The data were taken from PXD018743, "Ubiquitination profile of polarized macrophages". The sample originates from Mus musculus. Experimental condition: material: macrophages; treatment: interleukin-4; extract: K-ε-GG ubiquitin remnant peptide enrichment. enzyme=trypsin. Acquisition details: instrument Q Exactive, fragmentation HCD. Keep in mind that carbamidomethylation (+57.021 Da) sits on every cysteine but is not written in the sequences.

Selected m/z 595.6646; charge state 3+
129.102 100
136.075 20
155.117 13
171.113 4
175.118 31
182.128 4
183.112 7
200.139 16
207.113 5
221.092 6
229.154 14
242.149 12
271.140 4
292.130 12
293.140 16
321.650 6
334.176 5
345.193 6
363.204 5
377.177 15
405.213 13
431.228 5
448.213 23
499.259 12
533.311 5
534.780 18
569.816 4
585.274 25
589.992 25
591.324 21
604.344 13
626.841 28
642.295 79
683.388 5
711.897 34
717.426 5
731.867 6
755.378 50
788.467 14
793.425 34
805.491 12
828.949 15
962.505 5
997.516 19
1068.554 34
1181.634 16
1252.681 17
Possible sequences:
#1 KAYGLALAK[+114.0429]LGHASDR (confidence 0.99)
PTMs: a diglycine remnant of ubiquitin on K9
Formula: C78H129N25O23
Calculated monoisotopic mass: 1783.9693 Da
Backbone bonds with an ion: 14 of 15
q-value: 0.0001
Protein's organism: Mus musculus
Precursor neutral mass: 1783.972 Da
Stretches of unproven order: S14-D15
Annotated peaks:
  175.118 y(1)
  377.177 y(3)
  448.213 y(4)
  585.274 y(5)
  293.140 y(5)^2
  642.295 y(6)
  321.650 y(6)^2
  755.378 y(7)
  997.516 y(8)
  499.259 y(8)^2
  1068.554 y(9)
  534.780 y(9)^2
  1181.634 y(10)
  591.324 y(10)^2
  1252.681 y(11)
  626.841 y(11)^2
  683.388 y(12)^2
  711.897 y(13)^2
  793.425 y(14)^2
  828.949 y(15)^2
  200.139 b(2)
  363.204 b(3)
  533.311 b(5)
  604.344 b(6)
  717.426 b(7)
  788.467 b(8)
  182.128 b(2)-H2O
  183.112 b(2)-NH3
  345.193 b(3)-H2O
  589.992 parent-NH3^3
  171.113 internal GL
  221.092 internal YG
  242.149 internal GLA
  292.130 internal AYG
  334.176 internal YGL
  405.213 internal AYGL
  136.075 imm Y